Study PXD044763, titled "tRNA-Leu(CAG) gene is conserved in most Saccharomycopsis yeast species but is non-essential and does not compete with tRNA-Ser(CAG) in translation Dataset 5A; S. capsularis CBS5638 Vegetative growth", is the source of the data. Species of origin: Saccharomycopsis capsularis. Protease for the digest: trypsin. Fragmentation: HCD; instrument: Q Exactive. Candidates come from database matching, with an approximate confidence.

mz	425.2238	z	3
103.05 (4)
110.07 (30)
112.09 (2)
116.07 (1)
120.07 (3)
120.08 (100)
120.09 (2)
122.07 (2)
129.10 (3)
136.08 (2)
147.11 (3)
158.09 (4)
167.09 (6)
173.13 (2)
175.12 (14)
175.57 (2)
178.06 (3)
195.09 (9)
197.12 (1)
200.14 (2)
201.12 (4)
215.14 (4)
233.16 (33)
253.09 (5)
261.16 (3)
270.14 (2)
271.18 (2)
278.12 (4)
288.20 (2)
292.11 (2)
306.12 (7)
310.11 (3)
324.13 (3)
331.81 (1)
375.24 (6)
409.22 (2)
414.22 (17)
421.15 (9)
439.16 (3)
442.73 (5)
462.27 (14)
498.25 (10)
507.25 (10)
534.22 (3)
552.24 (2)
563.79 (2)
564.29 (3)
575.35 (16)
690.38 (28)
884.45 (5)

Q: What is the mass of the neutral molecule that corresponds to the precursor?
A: 1272.650 Da, calculated as (m/z − 1.00728) × 3.

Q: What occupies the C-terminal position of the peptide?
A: Arginine, R.

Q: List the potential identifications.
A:
- FIEGHDLSSLR	almost certain, 99%

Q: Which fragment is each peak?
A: 110.07 = Imm-H, 112.09 = Imm-R-NH3, 120.08 = Imm-F, 158.09 = y1-NH3, 167.09 = internal GH-CO, 173.13 = internal LS-CO, 175.12 = y1, 195.09 = internal GH, 201.12 = internal LS, 233.16 = a2, 253.09 = internal HD, 261.16 = b2, 271.18 = y2-NH3, 288.20 = y2, 306.12 = internal EGH-H2O, 310.11 = internal GHD, 324.13 = internal EGH, 375.24 = y3, 414.22 = y7^2+, 439.16 = internal EGHD, 442.73 = y8^2+, 462.27 = y4, 498.25 = y9-H2O^2+, 507.25 = y9^2+, 563.79 = y10^2+, 575.35 = y5, 690.38 = y6, 884.45 = y8